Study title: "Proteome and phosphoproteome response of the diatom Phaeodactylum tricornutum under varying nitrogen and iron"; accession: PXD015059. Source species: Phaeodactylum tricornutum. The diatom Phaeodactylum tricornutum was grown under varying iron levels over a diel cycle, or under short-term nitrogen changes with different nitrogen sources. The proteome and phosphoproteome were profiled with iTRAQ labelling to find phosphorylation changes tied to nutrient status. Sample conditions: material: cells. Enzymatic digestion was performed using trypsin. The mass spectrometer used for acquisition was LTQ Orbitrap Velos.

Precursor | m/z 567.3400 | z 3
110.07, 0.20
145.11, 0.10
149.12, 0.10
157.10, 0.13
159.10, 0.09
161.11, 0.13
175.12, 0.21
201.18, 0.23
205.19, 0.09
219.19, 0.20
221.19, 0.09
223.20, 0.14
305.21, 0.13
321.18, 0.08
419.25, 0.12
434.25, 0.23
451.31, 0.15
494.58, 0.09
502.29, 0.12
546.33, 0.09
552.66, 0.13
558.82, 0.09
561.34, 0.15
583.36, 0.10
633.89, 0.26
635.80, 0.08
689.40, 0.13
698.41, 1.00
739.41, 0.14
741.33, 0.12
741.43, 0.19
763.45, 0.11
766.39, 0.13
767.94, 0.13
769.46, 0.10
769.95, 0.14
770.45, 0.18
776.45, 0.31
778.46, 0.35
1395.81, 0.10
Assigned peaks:
y1 +R	175.12
y8++	583.36
y9++ +T	633.89
b1 +[+304.2054]-E	434.25
b5	766.39
b9++	763.45
p-H2O+++	561.34
whole tag	305.21
First choice: [+304.2054]-ETSSGLTLK[+304.2054]R
Reliability: 90%
Not ruled out: -
Mods: an iTRAQ 8-plex tag on the N-terminus and an iTRAQ 8-plex tag on K9; Chemical formula: C59[13C]14H130N20[15N]2O23; Calculated monoisotopic mass: 1699.0090 Da; Precursor mass error: -6.3 ppm; Explained intensity: 20%; Bonds covered: 4 of 9; Source protein: Uncharacterized protein (PTTT1_LOCUS32758, A0A8J9SCQ9); Protein positions: 83-92; Species: Phaeodactylum tricornutum; Order not fixed by the main ion series: S3-G5, L6-K9